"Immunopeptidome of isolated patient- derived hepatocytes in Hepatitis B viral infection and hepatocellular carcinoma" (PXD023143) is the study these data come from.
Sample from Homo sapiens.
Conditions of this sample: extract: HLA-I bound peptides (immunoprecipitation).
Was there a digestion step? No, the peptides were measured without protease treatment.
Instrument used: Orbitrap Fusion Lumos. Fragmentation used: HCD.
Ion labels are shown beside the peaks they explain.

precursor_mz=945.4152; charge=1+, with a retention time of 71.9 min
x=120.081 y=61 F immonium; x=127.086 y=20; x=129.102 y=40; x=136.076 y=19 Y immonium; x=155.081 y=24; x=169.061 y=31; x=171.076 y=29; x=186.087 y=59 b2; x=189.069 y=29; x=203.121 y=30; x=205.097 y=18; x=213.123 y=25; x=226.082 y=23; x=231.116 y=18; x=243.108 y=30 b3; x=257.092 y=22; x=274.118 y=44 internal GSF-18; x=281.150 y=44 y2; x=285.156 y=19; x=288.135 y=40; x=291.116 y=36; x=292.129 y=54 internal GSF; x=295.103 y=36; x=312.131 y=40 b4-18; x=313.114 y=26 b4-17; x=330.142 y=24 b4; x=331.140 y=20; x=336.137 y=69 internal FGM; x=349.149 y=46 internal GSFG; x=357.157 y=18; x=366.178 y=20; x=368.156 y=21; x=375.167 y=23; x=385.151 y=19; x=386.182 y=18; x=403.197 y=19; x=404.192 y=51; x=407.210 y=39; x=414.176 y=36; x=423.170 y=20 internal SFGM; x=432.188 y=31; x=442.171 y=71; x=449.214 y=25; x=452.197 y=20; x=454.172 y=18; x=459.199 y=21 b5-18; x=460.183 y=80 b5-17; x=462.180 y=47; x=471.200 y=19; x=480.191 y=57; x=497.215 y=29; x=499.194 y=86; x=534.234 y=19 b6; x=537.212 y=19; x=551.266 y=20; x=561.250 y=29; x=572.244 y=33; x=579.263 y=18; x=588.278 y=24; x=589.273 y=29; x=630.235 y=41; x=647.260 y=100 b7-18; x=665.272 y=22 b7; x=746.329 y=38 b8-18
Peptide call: GQGSFGMVY - high, 99%
Modified residues: none
Chemical formula: C42H60N10O13S
Monoisotopic mass: 944.4062 Da
Precursor mass error: +1.8 ppm
Intensity explained: 38%
Cleavages seen: 5 of 8
Precursor neutral mass: 944.408 Da
Stretches of unproven order: G1-Q2, F5-G6, V8-Y9